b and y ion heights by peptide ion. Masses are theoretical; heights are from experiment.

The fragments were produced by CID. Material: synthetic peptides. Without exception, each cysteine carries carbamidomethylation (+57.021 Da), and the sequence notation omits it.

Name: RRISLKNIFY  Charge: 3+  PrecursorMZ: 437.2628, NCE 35
157.108 ... 1 b2++, 182.081 ... 17 y1+, 257.166 ... 1 b4++, 313.210 ... 1 b2+, 329.150 ... 12 y2+, 342.689 ... 1 y5++,
399.231 ... 1 y6++, 491.319 ... 25 b8++, 499.289 ... 1 y8++, 513.326 ... 1 b4+, 556.277 ... 5 y4+, 564.854 ... 100 b9++,
577.340 ... 1 y9++, 626.410 ... 2 b5+, 754.505 ... 1 b6+, 797.456 ... 1 y6+, 868.548 ... 1 b7+, 884.488 ... 1 y7+,
997.572 ... 1 y8+

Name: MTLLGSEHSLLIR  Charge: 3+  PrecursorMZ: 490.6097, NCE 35
175.119 ... 2 y1+, 201.147 ... 1 y3++, 233.095 ... 10 b2+, 288.203 ... 2 y2+, 301.205 ... 1 y5++, 346.180 ... 6 b3+,
369.735 ... 2 y6++, 401.287 ... 6 y3+, 434.256 ... 10 y7++, 435.213 ... 2 b8++, 459.264 ... 8 b4+, 477.772 ... 5 y8++,
478.729 ... 17 b9++, 506.283 ... 47 y9++, 514.371 ... 1 y4+, 516.285 ... 1 b5+, 535.271 ... 2 b10++, 562.825 ... 40 y10++,
601.403 ... 2 y5+, 603.317 ... 1 b6+, 619.367 ... 100 y11++, 648.355 ... 1 b12++, 669.891 ... 41 y12++, 732.360 ... 1 b7+,
738.462 ... 2 y6+, 867.505 ... 1 y7+, 1011.558 ... 1 y9+, 1124.642 ... 1 y10+

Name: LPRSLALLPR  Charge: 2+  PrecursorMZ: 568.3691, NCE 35
175.119 ... 9 y1+, 211.144 ... 2 b2+, 272.172 ... 26 y2+, 284.184 ... 1 b5++, 285.192 ... 1 y5++, 319.703 ... 1 b6++,
367.245 ... 13 b3+, 376.245 ... 6 b7++, 385.250 ... 16 y7++, 385.256 ... 16 y3+, 432.787 ... 4 b8++, 454.277 ... 27 b4+,
463.301 ... 57 y8++, 481.313 ... 3 b9++, 498.340 ... 14 y4+, 511.827 ... 40 y9++, 569.377 ... 1 y5+, 638.398 ... 13 b6+,
682.461 ... 18 y6+, 751.482 ... 36 b7+, 769.493 ... 71 y7+, 864.567 ... 100 b8+, 925.594 ... 2 y8+, 961.619 ... 15 b9+,
1022.647 ... 6 y9+

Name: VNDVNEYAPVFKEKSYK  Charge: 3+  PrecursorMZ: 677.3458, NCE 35
214.119 ... 3 b2+, 329.146 ... 11 b3+, 391.724 ... 1 y6++, 397.208 ... 1 y3+, 428.214 ... 4 b4+, 465.258 ... 1 y7++,
514.792 ... 1 y8++, 525.303 ... 2 y4+, 542.257 ... 2 b5+, 563.319 ... 15 y9++, 598.837 ... 10 y10++, 654.346 ... 5 y5+,
671.299 ... 1 b6+, 680.369 ... 1 y11++, 688.846 ... 1 b12++, 744.890 ... 16 y12++, 782.441 ... 1 y6+, 801.912 ... 98 y13++,
817.415 ... 1 b14++, 834.363 ... 1 b7+, 851.446 ... 32 y14++, 860.931 ... 1 b15++, 905.400 ... 2 b8+, 908.959 ... 100 y15++,
929.509 ... 2 y7+, 942.462 ... 2 b16++, 965.981 ... 32 y16++, 1002.453 ... 1 b9+, 1028.578 ... 1 y8+, 1101.521 ... 1 b10+,
1125.630 ... 2 y9+, 1196.667 ... 1 y10+, 1248.589 ... 1 b11+, 1359.731 ... 1 y11+, 1488.773 ... 1 y12+

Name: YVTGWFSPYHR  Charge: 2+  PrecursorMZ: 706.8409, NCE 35
263.139 ... 5 b2+, 312.178 ... 3 y2+, 330.167 ... 1 y5++, 364.187 ... 3 b3+, 421.208 ... 3 b4+, 475.241 ... 3 y3+,
496.741 ... 8 y7++, 525.251 ... 14 y8++, 572.294 ... 46 y4+, 575.775 ... 95 y9++, 607.287 ... 14 b5+, 619.785 ... 1 b10++,
625.309 ... 6 y10++, 659.326 ... 74 y5+, 754.356 ... 11 b6+, 806.394 ... 100 y6+, 841.388 ... 6 b7+, 938.441 ... 1 b8+,
992.474 ... 19 y7+, 1049.495 ... 23 y8+, 1101.504 ... 2 b9+, 1150.543 ... 35 y9+, 1238.563 ... 10 b10+, 1249.611 ... 1 y10+

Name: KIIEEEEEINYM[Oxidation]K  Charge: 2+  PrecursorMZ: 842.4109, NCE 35
242.186 ... 3 b2+, 294.148 ... 16 y2+, 355.270 ... 15 b3+, 407.194 ... 2 y6++, 436.224 ... 1 b7++, 457.212 ... 25 y3+,
484.313 ... 18 b4+, 536.237 ... 3 y8++, 557.287 ... 2 b9++, 571.254 ... 73 y4+, 600.758 ... 1 y9++, 613.356 ... 22 b5+,
614.309 ... 11 b10++, 665.279 ... 1 y10++, 684.339 ... 43 y5+, 695.840 ... 10 b11++, 742.398 ... 29 b6+, 778.363 ... 6 y12++,
813.381 ... 52 y6+, 871.441 ... 34 b7+, 942.424 ... 51 y7+, 1000.483 ... 56 b8+, 1071.466 ... 63 y8+, 1113.567 ... 95 b9+,
1200.509 ... 72 y9+, 1227.610 ... 51 b10+, 1329.552 ... 69 y10+, 1390.674 ... 41 b11+, 1442.635 ... 100 y11+, 1537.709 ... 18 b12+,
1555.720 ... 34 y12+

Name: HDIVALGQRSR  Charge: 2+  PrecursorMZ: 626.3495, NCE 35
175.119 ... 1 y1+, 253.093 ... 5 b2+, 262.151 ... 2 y2+, 325.187 ... 1 b6++, 366.177 ... 4 b3+, 394.230 ... 1 y7++,
417.727 ... 1 b8++, 418.252 ... 1 y3+, 443.764 ... 1 y8++, 465.246 ... 4 b4+, 500.307 ... 100 y9++, 536.283 ... 4 b5+,
539.294 ... 2 b10++, 546.311 ... 2 y4+, 557.820 ... 6 y10++, 603.332 ... 9 y5+, 649.367 ... 4 b6+, 706.388 ... 1 b7+,
716.416 ... 3 y6+, 787.453 ... 4 y7+, 834.447 ... 1 b8+, 886.522 ... 3 y8+, 990.548 ... 2 b9+, 999.606 ... 2 y9+,
1077.580 ... 3 b10+, 1114.633 ... 1 y10+

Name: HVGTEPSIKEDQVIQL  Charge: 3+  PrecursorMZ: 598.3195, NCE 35
198.106 ... 1 b4++, 237.135 ... 1 b2+, 260.160 ... 10 y2+, 294.156 ... 1 b3+, 311.153 ... 1 b6++, 354.669 ... 1 b7++,
373.245 ... 4 y3+, 395.204 ... 1 b4+, 411.211 ... 1 b8++, 472.313 ... 2 y4+, 475.259 ... 1 b9++, 486.772 ... 1 y8++,
524.246 ... 4 b5+, 539.780 ... 1 b10++, 543.314 ... 1 y9++, 586.830 ... 2 y10++, 621.299 ... 1 b6+, 635.356 ... 1 y11++,
661.323 ... 8 b12++, 708.331 ... 1 b7+, 710.857 ... 27 b13++, 715.398 ... 1 y6+, 750.401 ... 1 y13++, 767.399 ... 100 b14++,
821.415 ... 4 b8+, 828.446 ... 1 y15++, 831.428 ... 31 b15++, 844.441 ... 1 y7+, 949.510 ... 1 b9+, 972.536 ... 1 y8+,
1078.553 ... 1 b10+, 1085.620 ... 1 y9+, 1172.652 ... 1 y10+, 1193.580 ... 1 b11+, 1321.638 ... 1 b12+

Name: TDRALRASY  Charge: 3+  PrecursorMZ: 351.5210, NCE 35
182.081 ... 19 y1+, 187.095 ... 1 b3++, 217.082 ... 1 b2+, 222.614 ... 2 b4++, 269.113 ... 3 y2+, 279.156 ... 3 b5++,
305.171 ... 1 y5++, 340.150 ... 12 y3+, 357.206 ... 4 b6++, 373.183 ... 1 b3+, 392.725 ... 8 b7++, 418.741 ... 14 y7++,
436.241 ... 100 b8++, 444.220 ... 1 b4+, 476.254 ... 30 y8++, 496.251 ... 7 y4+, 557.304 ... 1 b5+, 609.336 ... 1 y5+,
680.373 ... 1 y6+

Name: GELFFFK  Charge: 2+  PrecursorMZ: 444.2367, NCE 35
147.113 ... 3 y1+, 187.071 ... 31 b2+, 294.181 ... 7 y2+, 300.155 ... 19 b3+, 351.205 ... 8 y5++, 415.726 ... 1 y6++,
588.318 ... 50 y4+, 594.292 ... 3 b5+, 701.402 ... 100 y5+, 741.361 ... 5 b6+